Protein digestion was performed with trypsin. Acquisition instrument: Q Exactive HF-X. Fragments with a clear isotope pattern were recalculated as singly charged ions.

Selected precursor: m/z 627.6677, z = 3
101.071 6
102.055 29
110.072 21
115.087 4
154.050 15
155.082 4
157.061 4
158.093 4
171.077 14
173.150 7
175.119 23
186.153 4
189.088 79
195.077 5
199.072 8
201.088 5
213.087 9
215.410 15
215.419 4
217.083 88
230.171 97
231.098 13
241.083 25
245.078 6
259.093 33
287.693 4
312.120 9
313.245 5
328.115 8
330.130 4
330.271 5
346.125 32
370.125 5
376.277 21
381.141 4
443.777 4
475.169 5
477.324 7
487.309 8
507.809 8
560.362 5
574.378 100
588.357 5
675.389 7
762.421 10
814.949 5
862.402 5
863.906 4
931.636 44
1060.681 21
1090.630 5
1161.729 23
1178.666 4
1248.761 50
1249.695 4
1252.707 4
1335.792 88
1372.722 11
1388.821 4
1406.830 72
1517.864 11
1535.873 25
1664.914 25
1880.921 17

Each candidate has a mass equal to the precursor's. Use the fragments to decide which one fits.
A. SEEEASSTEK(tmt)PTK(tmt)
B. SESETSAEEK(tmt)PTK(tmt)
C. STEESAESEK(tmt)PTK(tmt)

Option A: SEEEASSTEK(tmt)PTK(tmt). Matched b and y fragment ions: 15 for A, 8 for B and 7 for C.

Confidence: confident
Matched peaks: y3 574.378 | intact tag 230.171 | y8 1335.792 | b2 217.083 | a2 189.088 | y9 1406.830 | y7 1248.761 | y4 931.636 | int(EE) 259.093 | b3 346.125 | immonium E 102.055 | y10 1535.873 | int(EE-H2O) 241.083 | y11 1664.914 | y6 1161.729 | y1 376.277 | y5 1060.681 | int(TE) 231.098 | y10-H2O 1517.864 | int(TE-H2O) 213.087 | int(EEA-H2O) 312.120 | int(EK(tmt)) 487.309 | b2-H2O 199.072 | b3-H2O 328.115 | int(STEK(tmt)) 675.389 | y2 477.324 | int(TEK(tmt)) 588.357 | b4 475.169 | int(EA) 201.088 | y3²⁺ 287.693 | y9-H2O 1388.821 | int(EEA) 330.130